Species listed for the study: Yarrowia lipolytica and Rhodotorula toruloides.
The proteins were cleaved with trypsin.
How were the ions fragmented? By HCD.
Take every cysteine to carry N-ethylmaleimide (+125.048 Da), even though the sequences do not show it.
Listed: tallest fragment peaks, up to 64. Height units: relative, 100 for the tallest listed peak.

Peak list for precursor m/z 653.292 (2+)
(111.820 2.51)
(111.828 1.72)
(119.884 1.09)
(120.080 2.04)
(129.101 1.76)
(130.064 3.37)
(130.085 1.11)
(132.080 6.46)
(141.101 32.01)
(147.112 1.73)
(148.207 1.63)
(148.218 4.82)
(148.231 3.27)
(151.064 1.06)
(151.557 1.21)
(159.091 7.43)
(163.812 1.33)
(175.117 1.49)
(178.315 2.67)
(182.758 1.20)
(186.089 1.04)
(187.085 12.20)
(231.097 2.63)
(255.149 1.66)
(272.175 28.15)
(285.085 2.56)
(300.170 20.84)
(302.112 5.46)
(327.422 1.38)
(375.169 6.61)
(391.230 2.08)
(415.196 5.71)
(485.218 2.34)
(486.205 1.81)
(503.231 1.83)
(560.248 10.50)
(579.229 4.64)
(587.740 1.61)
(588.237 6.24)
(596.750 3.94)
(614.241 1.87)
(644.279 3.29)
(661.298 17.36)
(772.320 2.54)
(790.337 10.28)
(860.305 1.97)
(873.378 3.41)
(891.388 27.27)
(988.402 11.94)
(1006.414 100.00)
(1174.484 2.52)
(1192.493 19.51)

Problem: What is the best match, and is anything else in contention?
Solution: LWDTETGQCK
Certainty: 0.99

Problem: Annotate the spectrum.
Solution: y8 = 1006.414, a2 = 272.175, y7 = 891.388, b2 = 300.170, y9 = 1192.493, y5 = 661.298, y8-H2O = 988.402, y4 = 560.248, y6 = 790.337, imm W = 159.091, y2 = 375.169, y9-NH3^2 = 588.237, b3 = 415.196, internal WD = 302.112, y9^2 = 596.750, y7-H2O = 873.378, precursor-H2O^2 = 644.279, internal TE = 231.097, y6-H2O = 772.320, y9-H2O = 1174.484, y3-H2O = 485.218, y3 = 503.231, y3-NH3 = 486.205, y1-H2O = 129.101, y1 = 147.112, y9-H2O^2 = 587.740, y1-NH3 = 130.085, internal GQ = 186.089